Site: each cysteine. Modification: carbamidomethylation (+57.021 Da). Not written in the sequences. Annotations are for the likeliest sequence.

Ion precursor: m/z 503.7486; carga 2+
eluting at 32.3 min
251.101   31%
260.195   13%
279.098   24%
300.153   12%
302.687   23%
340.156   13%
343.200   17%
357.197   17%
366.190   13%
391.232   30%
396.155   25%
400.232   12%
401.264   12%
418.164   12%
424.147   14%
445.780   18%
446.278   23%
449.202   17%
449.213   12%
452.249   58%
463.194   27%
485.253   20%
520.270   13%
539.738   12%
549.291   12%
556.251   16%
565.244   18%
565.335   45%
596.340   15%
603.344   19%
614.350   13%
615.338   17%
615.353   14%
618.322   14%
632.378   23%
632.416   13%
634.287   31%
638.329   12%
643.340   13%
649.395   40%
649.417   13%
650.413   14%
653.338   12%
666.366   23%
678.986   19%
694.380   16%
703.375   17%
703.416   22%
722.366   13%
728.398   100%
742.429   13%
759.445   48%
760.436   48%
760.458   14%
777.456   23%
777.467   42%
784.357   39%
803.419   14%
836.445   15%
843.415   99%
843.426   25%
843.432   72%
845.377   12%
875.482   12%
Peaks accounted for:
- 452.25: y4
- 565.34: y5 +L
- 728.40: y6 +Y
- 843.43: y7 +D
- 279.10: b2 +YD
- 424.15: b3-H2O
- 251.10: a2
Rank 1: YDYLAYAK
Chance of being right: 0.99
Other contenders: none close
Modified residues: none | Calculated mass: 1005.4807 Da | Precursor mass error: +1.9 ppm | Explained intensity: 20% | Bond coverage: 4 of 7 | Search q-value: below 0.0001 | Source protein: PorV/PorQ family protein (D1631_04900, A0A3M7LFF3) | Location: 85-92 | Protein's organism: Chryseobacterium nematophagum | Measured neutral mass: 1005.483 Da | Residues the ladder does not order: A5-K8

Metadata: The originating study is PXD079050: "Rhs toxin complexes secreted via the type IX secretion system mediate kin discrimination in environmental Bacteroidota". Organism: Chryseobacterium nematophagum. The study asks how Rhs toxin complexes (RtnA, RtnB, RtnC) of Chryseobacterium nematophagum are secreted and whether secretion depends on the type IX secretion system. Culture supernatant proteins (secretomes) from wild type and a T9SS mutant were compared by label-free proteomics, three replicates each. Recorded for this sample: material: culture supernatant (secreted proteins); genotype: wild type; time: overnight culture; extract: TCA precipitation. Peptides were produced with trypsin as the protease. MS instrument: timsTOF HT.